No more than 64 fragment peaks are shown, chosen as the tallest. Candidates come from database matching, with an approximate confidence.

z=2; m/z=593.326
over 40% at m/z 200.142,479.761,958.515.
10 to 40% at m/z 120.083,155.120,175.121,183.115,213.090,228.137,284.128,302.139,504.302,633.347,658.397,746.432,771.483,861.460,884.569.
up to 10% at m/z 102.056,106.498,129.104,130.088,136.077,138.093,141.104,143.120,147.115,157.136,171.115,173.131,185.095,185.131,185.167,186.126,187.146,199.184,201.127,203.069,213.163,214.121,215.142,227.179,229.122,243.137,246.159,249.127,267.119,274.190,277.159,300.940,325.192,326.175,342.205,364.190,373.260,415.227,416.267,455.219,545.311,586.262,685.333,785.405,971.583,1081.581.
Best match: NLPDLEMVVR
Match probability: 0.99
Could also be: nothing close
Theoretical neutral mass: 1184.6223 Da
Intensity explained: 65%
Source protein: Transcriptional regulator (CKN69_13030, A0A7Z8CWV9)
Protein's organism: Carnobacterium divergens
Precursor neutral mass: 1184.637 Da
Fragment matches: a2 200.142; y8 958.515; y8^2+ 479.761; y6 746.432; y7 861.460; internal PD 213.090; b2 228.137; y4 504.302; y5 633.347; y1 175.121; internal LPD 326.175; internal PD-CO 185.095; internal DL-CO 201.127; internal PDLE 455.219; y3 373.260; y2 274.190; internal PDLEM 586.262; internal DL 229.122; internal LE-CO 215.142; internal PDLEMV 685.333; internal LE 243.137; Imm-E 102.056; b3 325.192
Probably co-isolated: DSVILLEQIR (2+, m/z 593.35): b2 203.069; b3 302.139; b4 415.227; y3 416.267; y4 545.311; y5 658.397; y6 771.483; y7 884.569

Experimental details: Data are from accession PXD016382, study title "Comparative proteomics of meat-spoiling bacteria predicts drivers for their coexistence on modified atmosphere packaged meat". Conditions of this sample: material: bacterial cells; medium: meat simulation medium; time: exponential growth phase. The protease used was trypsin. Instrument: Q Exactive HF-X (fragmentation by HCD).